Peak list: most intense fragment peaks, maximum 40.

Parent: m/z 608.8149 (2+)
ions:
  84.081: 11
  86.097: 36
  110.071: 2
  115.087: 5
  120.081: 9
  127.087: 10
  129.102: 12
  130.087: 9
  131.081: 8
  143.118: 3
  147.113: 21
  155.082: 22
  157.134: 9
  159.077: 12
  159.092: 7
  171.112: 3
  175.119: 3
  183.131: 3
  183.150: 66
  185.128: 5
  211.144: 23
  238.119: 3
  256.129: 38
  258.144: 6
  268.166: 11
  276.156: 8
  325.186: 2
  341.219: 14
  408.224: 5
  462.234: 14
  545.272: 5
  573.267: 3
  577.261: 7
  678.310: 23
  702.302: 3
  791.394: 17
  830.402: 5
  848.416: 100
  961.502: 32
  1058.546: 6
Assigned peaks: 147.113 (y1), 276.156 (y2), 462.234 (y3), 577.261 (y4), 678.310 (y5), 791.394 (y6), 848.416 (y7), 961.502 (y8), 1058.546 (y9), 159.077 (b2), 256.129 (b3), 129.102 (y1-H2O), 130.087 (y1-NH3), 258.144 (y2-H2O), 830.402 (y7-H2O), 238.119 (b3-H2O), 408.224 (b5-H2O), 131.081 (a2), 127.087 (int(GP-CO)), 143.118 (int(LG-CO)), 155.082 (int(GP)), 171.112 (int(LG)), 183.150 (int(PL-CO)), 211.144 (int(PL)), 268.166 (int(GPL)), 325.186 (int(GPLG)), 84.081 (immonium K-NH3), 86.097 (immonium L/I), 159.092 (immonium W)
Proposed peptide: TGPLGLTDWEK (99%)
Modifications: none | Elemental formula: C55H85N13O18 | Error: +1.4 ppm | Intensity explained: 89% | Bond coverage: 9 of 10 | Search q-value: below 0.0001

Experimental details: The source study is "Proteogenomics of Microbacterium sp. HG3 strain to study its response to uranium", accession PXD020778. Source species: Microbacterium sp. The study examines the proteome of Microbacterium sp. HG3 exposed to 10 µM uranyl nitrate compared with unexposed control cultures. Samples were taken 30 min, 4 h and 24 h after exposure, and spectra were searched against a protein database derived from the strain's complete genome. Sample details: strain: HG3. Proteins were digested with trypsin. The peptides were measured on Q Exactive HF.